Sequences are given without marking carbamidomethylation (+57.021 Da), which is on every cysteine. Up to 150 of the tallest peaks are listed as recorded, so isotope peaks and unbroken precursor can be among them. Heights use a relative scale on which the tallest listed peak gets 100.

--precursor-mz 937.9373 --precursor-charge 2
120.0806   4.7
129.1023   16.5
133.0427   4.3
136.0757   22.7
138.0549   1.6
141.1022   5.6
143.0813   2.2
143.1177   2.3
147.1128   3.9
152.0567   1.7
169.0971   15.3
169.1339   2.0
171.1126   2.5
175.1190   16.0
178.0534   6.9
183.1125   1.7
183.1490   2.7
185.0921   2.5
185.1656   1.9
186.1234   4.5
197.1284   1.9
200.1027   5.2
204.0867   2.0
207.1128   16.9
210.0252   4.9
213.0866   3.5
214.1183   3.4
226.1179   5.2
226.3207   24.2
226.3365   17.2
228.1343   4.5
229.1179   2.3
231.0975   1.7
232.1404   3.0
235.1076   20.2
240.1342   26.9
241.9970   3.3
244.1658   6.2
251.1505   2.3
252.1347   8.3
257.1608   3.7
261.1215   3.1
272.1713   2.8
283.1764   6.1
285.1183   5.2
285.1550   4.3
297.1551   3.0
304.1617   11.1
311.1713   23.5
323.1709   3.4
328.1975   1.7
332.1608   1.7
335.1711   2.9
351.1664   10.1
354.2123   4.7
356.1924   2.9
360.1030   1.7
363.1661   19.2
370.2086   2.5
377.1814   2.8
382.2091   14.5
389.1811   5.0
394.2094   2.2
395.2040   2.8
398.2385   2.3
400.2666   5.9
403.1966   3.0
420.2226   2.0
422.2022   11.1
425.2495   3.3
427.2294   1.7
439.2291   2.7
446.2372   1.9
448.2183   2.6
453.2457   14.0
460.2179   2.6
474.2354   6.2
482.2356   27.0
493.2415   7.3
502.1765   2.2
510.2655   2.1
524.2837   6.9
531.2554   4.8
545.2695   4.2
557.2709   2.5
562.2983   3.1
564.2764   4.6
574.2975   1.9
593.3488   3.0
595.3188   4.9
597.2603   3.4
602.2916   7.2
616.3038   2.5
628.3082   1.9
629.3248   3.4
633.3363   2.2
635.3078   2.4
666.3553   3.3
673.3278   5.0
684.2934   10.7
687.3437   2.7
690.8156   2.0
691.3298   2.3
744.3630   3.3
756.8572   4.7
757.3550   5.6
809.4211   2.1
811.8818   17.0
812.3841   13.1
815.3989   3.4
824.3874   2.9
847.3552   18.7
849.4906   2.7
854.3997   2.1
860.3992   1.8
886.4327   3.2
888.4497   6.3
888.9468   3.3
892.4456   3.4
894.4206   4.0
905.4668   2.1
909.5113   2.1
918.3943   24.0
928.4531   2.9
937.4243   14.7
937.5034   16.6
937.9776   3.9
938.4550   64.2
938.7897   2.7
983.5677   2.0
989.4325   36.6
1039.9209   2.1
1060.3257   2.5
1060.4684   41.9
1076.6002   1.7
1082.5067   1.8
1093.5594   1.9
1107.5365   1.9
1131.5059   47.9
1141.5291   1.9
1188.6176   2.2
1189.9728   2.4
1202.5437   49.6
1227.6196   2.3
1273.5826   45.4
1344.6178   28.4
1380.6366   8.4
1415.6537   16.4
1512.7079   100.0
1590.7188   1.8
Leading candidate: YAQPAAAAAAAAYSDSYGR [99%]
Mods: none
Error: +0.3 ppm
Cleavages seen: 17 of 18
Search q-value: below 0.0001
Protein match: RNA binding protein fox-1 homolog (Rbfox3, A6HL63)
Protein's organism: Rattus norvegicus
Stretches of unproven order: Y1-A2
Peaks accounted for: 175.1190 -> y1 +R; 232.1404 -> y2 +G; 395.2040 -> y3 +Y; 482.2356 -> y4 +S; 597.2603 -> y5 +D; 684.2934 -> y6 +S; 847.3552 -> y7 +Y; 918.3943 -> y8 +A; 989.4325 -> y9 +A; 1060.4684 -> y10 +A; 1131.5059 -> y11 +A; 1202.5437 -> y12 +A; 1273.5826 -> y13 +A; 1344.6178 -> y14 +A; 1415.6537 -> y15 +A; 1512.7079 -> y16 +P; 756.8572 -> y16²⁺; 235.1076 -> b2 +YA; 363.1661 -> b3 +Q; 460.2179 -> b4 +P; 531.2554 -> b5 +A; 602.2916 -> b6 +A; 673.3278 -> b7 +A; 744.3630 -> b8 +A; 815.3989 -> b9 +A; 886.4327 -> b10 +A; 811.8818 -> y17-H2O²⁺; 207.1128 -> a2; 335.1711 -> a3; 574.2975 -> a6; 141.1022 -> internal PA-CO; 143.0813 -> internal AA; 169.0971 -> internal PA; 200.1027 -> internal AQ; 214.1183 -> internal AAA; 226.1179 -> internal QP; 240.1342 -> internal PAA; 285.1550 -> internal AAAA; 297.1551 -> internal AQP; 311.1713 -> internal PAAA; 377.1814 -> internal AAAY; 382.2091 -> internal PAAAA; 453.2457 -> internal PAAAAA; 136.0757 -> imm. Y; 757.3550 -> y16²⁺ 13C; 812.3841 -> y17-H2O²⁺ 13C

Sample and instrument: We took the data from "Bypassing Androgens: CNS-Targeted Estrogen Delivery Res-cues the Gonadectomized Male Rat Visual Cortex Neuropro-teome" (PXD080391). The sample is from Rattus norvegicus. The sample was digested using trypsin. Instrument | Orbitrap Exploris 480.